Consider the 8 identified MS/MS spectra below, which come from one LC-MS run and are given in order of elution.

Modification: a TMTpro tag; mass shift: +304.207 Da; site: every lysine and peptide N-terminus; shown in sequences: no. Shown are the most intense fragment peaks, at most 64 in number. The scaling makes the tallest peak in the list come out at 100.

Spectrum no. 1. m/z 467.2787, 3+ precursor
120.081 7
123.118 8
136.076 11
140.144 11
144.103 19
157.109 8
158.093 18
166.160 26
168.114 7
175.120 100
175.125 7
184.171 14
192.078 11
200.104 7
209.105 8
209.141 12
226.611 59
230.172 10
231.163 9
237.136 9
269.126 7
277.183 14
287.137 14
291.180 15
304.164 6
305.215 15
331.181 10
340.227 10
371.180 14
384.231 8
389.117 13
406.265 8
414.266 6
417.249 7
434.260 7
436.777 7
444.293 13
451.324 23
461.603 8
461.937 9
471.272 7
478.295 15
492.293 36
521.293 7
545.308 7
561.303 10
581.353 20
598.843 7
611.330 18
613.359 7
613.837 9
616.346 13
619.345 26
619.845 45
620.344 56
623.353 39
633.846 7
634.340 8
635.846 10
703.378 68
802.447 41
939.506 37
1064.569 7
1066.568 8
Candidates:
  RHVSAQLER: high
Chemical formula: C53[13C]7H103N19[15N]2O17; Monoisotopic mass: 1398.8016 Da; Matched intensity: 41%; Precursor neutral mass: 1398.814 Da
Ion assignments: 157.11 -> y1-18, 158.09 -> y1-17, 175.12 -> y1, 231.16 -> b1^2, 287.14 -> y2-17, 291.18 -> b2-17^2, 304.16 -> y2, 305.22 -> whole tag, 384.23 -> b4-17^2, 417.25 -> y3, 461.60 -> precursor-17^3, 461.94 -> precursor-17^3 iso1, 492.29 -> b6^2, 545.31 -> y4, 581.35 -> b2-17, 613.36 -> b8^2, 616.35 -> y5, 703.38 -> y6, 802.45 -> y7, 939.51 -> y8

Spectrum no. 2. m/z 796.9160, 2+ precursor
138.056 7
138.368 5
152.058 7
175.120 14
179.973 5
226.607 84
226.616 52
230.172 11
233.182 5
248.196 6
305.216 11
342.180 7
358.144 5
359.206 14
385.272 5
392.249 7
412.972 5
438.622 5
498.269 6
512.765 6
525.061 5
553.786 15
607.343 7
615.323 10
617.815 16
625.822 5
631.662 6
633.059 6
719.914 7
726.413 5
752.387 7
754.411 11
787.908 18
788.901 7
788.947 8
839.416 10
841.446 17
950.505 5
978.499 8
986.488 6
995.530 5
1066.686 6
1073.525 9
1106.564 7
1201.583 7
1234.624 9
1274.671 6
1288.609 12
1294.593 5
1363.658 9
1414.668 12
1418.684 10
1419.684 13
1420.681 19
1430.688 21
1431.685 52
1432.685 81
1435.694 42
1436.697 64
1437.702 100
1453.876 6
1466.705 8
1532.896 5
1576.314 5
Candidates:
  SQSFSHQQPSR: high
Chemical formula: C61[13C]7H106N20[15N]2O22; Monoisotopic mass: 1591.8028 Da; Matched intensity: 23%; Precursor neutral mass: 1591.817 Da
Ion assignments: 175.12 -> y1, 305.22 -> whole tag, 342.18 -> y3-17, 359.21 -> y3, 392.25 -> b1, 553.79 -> b7^2, 607.34 -> b3, 615.32 -> y5, 617.82 -> b8^2, 726.41 -> a4, 752.39 -> y6, 754.41 -> b4, 787.91 -> precursor-18^2, 839.42 -> y7, 841.45 -> b5, 950.51 -> a6, 978.50 -> b6, 986.49 -> y8, 1073.53 -> y9, 1106.56 -> b7, 1201.58 -> y10, 1234.62 -> b8

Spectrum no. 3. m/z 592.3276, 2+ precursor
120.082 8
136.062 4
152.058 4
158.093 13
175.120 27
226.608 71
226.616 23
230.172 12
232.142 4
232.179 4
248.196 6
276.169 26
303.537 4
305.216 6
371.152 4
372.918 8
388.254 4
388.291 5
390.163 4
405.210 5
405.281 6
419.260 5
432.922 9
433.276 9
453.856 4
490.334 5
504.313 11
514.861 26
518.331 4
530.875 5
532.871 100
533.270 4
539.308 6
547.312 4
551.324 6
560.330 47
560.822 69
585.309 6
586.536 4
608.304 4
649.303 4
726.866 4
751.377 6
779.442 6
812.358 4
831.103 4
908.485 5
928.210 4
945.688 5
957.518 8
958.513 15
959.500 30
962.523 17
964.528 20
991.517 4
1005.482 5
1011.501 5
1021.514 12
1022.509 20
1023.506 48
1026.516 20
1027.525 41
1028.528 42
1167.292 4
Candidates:
  QAFQETR: fairly high
Chemical formula: C45[13C]7H83N13[15N]2O16; Monoisotopic mass: 1182.6318 Da; Matched intensity: 15%; Precursor neutral mass: 1182.641 Da
Ion assignments: 120.08 -> imm(F), 158.09 -> y1-17, 175.12 -> y1, 276.17 -> y2, 305.22 -> whole tag, 405.21 -> y3, 405.28 -> a1, 433.28 -> b1, 504.31 -> b2, 533.27 -> y4, 751.38 -> y6, 779.44 -> b4, 908.49 -> b5, 991.52 -> b6-18

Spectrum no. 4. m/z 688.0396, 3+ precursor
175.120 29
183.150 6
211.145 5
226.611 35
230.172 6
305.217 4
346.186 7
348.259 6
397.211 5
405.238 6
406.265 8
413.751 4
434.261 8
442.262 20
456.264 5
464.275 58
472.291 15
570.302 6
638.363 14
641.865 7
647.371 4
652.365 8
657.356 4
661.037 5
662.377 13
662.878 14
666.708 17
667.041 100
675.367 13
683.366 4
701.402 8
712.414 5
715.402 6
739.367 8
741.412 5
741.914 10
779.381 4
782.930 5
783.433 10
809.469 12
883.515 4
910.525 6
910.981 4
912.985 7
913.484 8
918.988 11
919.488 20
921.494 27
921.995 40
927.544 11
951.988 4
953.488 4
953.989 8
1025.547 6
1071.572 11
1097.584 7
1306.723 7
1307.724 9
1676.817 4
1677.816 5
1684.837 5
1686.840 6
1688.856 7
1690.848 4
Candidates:
  EM(ox)GTPLADTPTRPVTR: fairly high
Chemical formula: C81[13C]7H149N23[15N]2O29S; Monoisotopic mass: 2061.0849 Da; Matched intensity: 37%; Precursor neutral mass: 2061.097 Da
Ion assignments: 175.12 -> y1, 305.22 -> whole tag, 397.21 -> int(PLAD), 405.24 -> y7-17^2, 406.27 -> a1, 413.75 -> y7^2, 434.26 -> b1, 464.28 -> y8^2, 472.29 -> y4, 662.38 -> y12^2, 662.88 -> y12^2 iso1, 666.71 -> precursor-64^3, 675.37 -> b4-64, 712.41 -> y6-17, 739.37 -> b4, 741.41 -> y14^2, 809.47 -> y7-17, 910.53 -> y8-17, 927.54 -> y8, 1025.55 -> y9-17, 1071.57 -> b8-64, 1306.72 -> y12-17, 1307.72 -> y12-17 iso1

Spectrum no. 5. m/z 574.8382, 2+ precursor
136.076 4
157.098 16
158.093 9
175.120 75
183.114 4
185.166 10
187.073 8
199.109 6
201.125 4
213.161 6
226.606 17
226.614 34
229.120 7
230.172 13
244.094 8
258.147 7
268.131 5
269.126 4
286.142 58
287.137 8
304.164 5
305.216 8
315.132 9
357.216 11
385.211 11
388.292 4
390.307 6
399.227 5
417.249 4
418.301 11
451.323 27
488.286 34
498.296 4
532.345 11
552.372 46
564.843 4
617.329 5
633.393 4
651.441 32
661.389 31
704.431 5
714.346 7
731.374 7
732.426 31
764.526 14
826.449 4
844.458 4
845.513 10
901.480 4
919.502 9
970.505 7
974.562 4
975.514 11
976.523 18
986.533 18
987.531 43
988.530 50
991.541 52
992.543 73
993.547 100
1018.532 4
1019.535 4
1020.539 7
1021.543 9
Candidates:
  LNEALER: high
Chemical formula: C43[13C]7H86N12[15N]2O16; Monoisotopic mass: 1147.6522 Da; Matched intensity: 26%; Precursor neutral mass: 1147.662 Da
Ion assignments: 158.09 -> y1-17, 175.12 -> y1, 287.14 -> y2-17, 304.16 -> y2, 305.22 -> whole tag, 315.13 -> int(NEA), 390.31 -> a1, 417.25 -> y3, 418.30 -> b1, 488.29 -> y4, 532.35 -> b2, 617.33 -> y5, 633.39 -> a3, 661.39 -> b3, 704.43 -> a4, 714.35 -> y6-17, 731.37 -> y6, 732.43 -> b4, 845.51 -> b5, 974.56 -> b6

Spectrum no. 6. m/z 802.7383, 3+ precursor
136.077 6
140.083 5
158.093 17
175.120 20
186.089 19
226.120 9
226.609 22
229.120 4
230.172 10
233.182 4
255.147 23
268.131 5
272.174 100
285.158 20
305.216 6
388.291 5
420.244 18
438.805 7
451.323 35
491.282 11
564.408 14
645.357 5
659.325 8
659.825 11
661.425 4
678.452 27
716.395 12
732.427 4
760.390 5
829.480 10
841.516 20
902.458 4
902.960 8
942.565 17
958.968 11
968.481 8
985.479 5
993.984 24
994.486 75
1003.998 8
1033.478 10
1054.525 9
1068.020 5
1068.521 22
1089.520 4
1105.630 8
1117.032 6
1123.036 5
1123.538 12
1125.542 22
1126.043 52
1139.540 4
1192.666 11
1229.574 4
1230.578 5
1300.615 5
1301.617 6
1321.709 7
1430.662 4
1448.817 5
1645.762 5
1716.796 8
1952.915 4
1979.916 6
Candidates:
  DAPGALMEAGRGTGSAGMAEPR: fairly high
Chemical formula: C92[13C]7H165N29[15N]2O34S2; Monoisotopic mass: 2405.1752 Da; Matched intensity: 48%; Precursor neutral mass: 2405.193 Da
Ion assignments: 158.09 -> y1-17, 175.12 -> y1, 226.12 -> int(APG), 255.15 -> y2-17, 272.17 -> y2, 305.22 -> whole tag, 420.24 -> b1, 491.28 -> b2, 645.36 -> b4, 659.33 -> y14^2, 659.83 -> y14^2 iso1, 716.40 -> b5, 829.48 -> b6, 902.46 -> b17^2, 902.96 -> b17^2 iso1, 958.97 -> b18-18^2, 985.48 -> y21-17^2, 993.98 -> y21^2, 994.49 -> b19-18^2, 1033.48 -> y11, 1068.02 -> b20^2, 1229.57 -> y13-17, 1230.58 -> y13-17 iso1, 1300.62 -> y14-17, 1301.62 -> y14-17 iso1

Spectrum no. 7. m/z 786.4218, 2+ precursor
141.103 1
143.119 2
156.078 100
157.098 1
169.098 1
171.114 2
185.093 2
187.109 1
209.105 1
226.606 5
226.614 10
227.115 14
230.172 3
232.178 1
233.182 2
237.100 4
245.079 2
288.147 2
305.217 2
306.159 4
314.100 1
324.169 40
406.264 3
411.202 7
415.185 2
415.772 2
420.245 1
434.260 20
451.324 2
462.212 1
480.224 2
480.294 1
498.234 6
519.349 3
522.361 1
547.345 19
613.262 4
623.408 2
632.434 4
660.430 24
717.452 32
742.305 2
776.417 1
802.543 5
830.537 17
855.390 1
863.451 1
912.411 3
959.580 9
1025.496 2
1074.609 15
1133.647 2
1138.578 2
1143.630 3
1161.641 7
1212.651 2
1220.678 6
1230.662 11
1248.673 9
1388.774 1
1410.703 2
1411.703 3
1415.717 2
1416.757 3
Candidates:
  ELLGLEDSSPAH: high
Chemical formula: C62[13C]7H111N15[15N]2O24; Monoisotopic mass: 1570.8163 Da; Matched intensity: 88%; Precursor neutral mass: 1570.829 Da
Ion assignments: 141.10 -> int(PA-28), 143.12 -> int(LG-28), 156.08 -> y1, 157.10 -> int(SP-28), 169.10 -> int(PA), 171.11 -> int(LG), 185.09 -> int(SP), 209.11 -> y2-18, 227.12 -> y2, 245.08 -> int(ED), 305.22 -> whole tag, 306.16 -> y3-18, 324.17 -> y3, 406.26 -> a1, 411.20 -> y4, 415.19 -> int(GLED), 434.26 -> b1, 480.22 -> y5-18, 498.23 -> y5, 519.35 -> a2, 547.35 -> b2, 613.26 -> y6, 632.43 -> a3, 660.43 -> b3, 717.45 -> b4, 742.31 -> y7, 802.54 -> a5, 830.54 -> b5, 855.39 -> y8, 912.41 -> y9, 959.58 -> b6, 1025.50 -> y10, 1074.61 -> b7, 1133.65 -> a8, 1138.58 -> y11, 1143.63 -> b8-18, 1161.64 -> b8, 1220.68 -> a9, 1230.66 -> b9-18, 1248.67 -> b9, 1388.77 -> a11, 1416.76 -> b11

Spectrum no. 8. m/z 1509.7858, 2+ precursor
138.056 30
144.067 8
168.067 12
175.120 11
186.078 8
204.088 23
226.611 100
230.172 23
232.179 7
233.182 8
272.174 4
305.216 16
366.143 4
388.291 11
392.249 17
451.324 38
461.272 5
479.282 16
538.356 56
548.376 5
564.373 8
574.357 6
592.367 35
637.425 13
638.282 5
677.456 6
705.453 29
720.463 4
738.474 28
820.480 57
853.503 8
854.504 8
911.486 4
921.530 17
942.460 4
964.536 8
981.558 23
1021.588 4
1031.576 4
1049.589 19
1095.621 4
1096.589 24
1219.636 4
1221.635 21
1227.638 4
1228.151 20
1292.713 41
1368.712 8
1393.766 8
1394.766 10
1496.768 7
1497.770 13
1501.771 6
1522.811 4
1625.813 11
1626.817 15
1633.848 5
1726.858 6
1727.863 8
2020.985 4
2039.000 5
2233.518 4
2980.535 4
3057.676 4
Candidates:
  SSLLDTQGDFQETPVDQDTVSK: high
Chemical formula: C117[13C]14H210N28[15N]4O48; Monoisotopic mass: 3017.5326 Da; Matched intensity: 65%; Precursor neutral mass: 3017.557 Da
Ion assignments: 305.22 -> whole tag, 392.25 -> b1, 451.32 -> y1, 461.27 -> b2-18, 479.28 -> b2, 538.36 -> y2, 564.37 -> a3, 574.36 -> b3-18, 592.37 -> b3, 637.43 -> y3, 677.46 -> a4, 705.45 -> b4, 720.46 -> y4-18, 738.47 -> y4, 820.48 -> b5, 853.50 -> y5, 854.50 -> y5 iso1, 921.53 -> b6, 964.54 -> y6-17, 981.56 -> y6, 1021.59 -> a7, 1031.58 -> b7-18, 1049.59 -> b7, 1096.59 -> y7, 1221.64 -> b9, 1292.71 -> y9, 1368.71 -> b10, 1393.77 -> y10, 1394.77 -> y10 iso1, 1496.77 -> b11, 1497.77 -> b11 iso1, 1522.81 -> y11, 1625.81 -> b12, 1626.82 -> b12 iso1, 1633.85 -> y12-17, 1726.86 -> b13, 1727.86 -> b13 iso1, 2020.99 -> b16-17

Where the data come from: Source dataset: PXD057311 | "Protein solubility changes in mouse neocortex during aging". The biological material was derived from Mus musculus. Conditions of this sample: run type: fraction series; material: neocortex; fraction: basic pH fraction 54. Protease used: trypsin. The instrument was Orbitrap Exploris 480, and the fragmentation method was HCD.